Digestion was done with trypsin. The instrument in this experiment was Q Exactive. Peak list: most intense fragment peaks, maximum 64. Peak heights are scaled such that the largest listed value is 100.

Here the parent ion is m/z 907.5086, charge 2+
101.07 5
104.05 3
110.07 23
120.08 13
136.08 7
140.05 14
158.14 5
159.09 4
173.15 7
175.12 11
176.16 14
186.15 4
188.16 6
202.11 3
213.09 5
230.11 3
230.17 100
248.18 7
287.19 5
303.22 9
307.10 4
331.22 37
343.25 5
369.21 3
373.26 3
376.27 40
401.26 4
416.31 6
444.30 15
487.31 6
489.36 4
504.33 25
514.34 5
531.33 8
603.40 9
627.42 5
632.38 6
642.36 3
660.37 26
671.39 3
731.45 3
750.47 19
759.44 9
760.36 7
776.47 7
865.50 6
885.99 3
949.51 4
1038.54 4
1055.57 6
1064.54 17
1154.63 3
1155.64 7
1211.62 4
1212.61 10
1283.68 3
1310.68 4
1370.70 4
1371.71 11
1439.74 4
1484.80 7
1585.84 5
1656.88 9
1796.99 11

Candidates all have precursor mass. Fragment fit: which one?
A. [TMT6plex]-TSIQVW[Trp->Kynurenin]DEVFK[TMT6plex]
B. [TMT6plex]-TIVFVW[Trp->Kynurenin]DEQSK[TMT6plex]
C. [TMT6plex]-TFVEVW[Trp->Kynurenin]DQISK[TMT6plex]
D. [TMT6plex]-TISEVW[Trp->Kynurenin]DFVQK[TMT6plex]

D. Totals of matched b and y ions: 5 for A, 4 for B, 2 for C and 18 for D.

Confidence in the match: 0.90
Peak annotations: 101.07 immonium Q; 120.08 immonium F; 159.09 immonium W; 230.17 cleaved tag; 303.22 a1; 331.22 b1; 376.27 y1; 416.31 a2; 444.30 b2; 487.31 y2-NH3; 504.33 y2; 531.33 b3; 603.40 y3; 632.38 a4; 642.36 b4-H2O; 660.37 b4; 731.45 a5; 750.47 y4; 759.44 b5; 865.50 y5; 949.51 b6; 1038.54 y6-NH3; 1055.57 y6; 1064.54 b7; 1154.63 y7; 1211.62 b8; 1283.68 y8; 1310.68 b9; 1370.70 y9